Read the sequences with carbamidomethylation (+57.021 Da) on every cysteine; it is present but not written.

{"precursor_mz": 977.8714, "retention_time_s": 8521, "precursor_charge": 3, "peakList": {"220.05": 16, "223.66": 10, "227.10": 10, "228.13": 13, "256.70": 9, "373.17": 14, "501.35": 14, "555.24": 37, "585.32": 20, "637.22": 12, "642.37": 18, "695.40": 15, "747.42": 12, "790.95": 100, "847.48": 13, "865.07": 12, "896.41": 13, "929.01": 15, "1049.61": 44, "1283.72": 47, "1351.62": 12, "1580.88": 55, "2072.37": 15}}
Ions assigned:
int IN: 228.13
int SPTS: 373.17
b5: 555.24
y11-17^2: 585.32
y12^2: 642.37
y15^2: 790.95
y16^2: 847.48
y10: 1049.61
y12: 1283.72
y15: 1580.88
Ranked matches: {"(-17.03)-QEINSPTSTVVVIPSIPHPSLNHGLLAK": "60%"}

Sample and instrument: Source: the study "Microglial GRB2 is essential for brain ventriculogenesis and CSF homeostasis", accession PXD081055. The sample analysed here came from Mus musculus. The protease here was trypsin. Fragmentation by HCD; spectra measured on Q Exactive Plus.